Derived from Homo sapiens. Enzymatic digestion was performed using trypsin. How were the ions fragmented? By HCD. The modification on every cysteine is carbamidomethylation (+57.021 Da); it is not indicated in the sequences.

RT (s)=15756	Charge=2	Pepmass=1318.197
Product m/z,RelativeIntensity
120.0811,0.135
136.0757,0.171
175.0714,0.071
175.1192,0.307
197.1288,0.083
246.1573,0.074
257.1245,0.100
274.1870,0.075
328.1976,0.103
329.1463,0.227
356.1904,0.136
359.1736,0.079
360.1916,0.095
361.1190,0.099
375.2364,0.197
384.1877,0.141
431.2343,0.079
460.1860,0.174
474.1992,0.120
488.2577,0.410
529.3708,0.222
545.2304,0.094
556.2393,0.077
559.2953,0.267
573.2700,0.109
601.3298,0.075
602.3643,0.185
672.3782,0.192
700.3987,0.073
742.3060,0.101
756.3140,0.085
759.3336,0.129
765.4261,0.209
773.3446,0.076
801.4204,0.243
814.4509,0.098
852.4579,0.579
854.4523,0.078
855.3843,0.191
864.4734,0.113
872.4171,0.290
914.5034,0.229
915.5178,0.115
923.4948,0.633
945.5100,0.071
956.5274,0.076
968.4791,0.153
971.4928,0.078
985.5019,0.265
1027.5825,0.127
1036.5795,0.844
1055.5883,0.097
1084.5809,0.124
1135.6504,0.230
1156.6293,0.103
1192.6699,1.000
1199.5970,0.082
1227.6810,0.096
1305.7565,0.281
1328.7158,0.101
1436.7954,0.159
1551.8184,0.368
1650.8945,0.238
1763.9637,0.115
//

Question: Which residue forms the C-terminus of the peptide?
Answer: The residue is arginine (R).

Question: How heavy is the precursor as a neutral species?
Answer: 2634.379 Da, found by subtracting 1.00728 from the m/z and multiplying the difference by 2.

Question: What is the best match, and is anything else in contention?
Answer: {"VDNMIADLLVDMLGVLASYNLTVR": "99%"}

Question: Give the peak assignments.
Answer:
m/z 136.0757: immonium Y
m/z 175.1192: y1
m/z 274.1870: y2
m/z 329.1463: b3
m/z 359.1736: internal NMI
m/z 361.1190: internal DNM
m/z 375.2364: y3
m/z 460.1860: b4
m/z 474.1992: internal DNMI
m/z 556.2393: b5-NH3
m/z 573.2700: b5
m/z 602.3643: y5
m/z 742.3060: b7-NH3
m/z 759.3336: b7
m/z 765.4261: y6
m/z 852.4579: y7
m/z 855.3843: b8-NH3
m/z 872.4171: b8
m/z 923.4948: y8
m/z 968.4791: b9-NH3
m/z 985.5019: b9
m/z 1036.5795: y9
m/z 1084.5809: b10
m/z 1135.6504: y10
m/z 1192.6699: y11
m/z 1199.5970: b11
m/z 1305.7565: y12
m/z 1436.7954: y13
m/z 1551.8184: y14
m/z 1650.8945: y15
m/z 1763.9637: y16